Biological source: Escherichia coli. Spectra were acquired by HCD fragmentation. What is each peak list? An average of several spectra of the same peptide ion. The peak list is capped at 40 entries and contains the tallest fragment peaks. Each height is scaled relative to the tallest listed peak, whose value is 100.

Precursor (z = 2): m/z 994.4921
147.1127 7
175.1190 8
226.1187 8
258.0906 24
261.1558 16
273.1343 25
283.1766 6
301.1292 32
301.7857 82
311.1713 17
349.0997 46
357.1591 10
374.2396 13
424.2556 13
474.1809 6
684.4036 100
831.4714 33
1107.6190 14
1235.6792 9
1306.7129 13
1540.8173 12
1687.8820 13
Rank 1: MGC[Carbamidomethyl]VSFAQLYFPGGVINK (0.99)
PTMs: carbamidomethylation on C3
Matched intensity: 58%
Source protein: Exopolyphosphatase (ppx, P0AFL6)
Location: 167-184
Taxon: Escherichia coli
What each peak is: {"147.1127": "y1", "261.1558": "y2", "311.1713": "int(PGGV)", "349.0997": "b3", "374.2396": "y3", "424.2556": "int(PGGVI)", "684.4036": "y7", "831.4714": "y8", "1107.6190": "y10", "1235.6792": "y11", "1306.7129": "y12", "1540.8173": "y14"}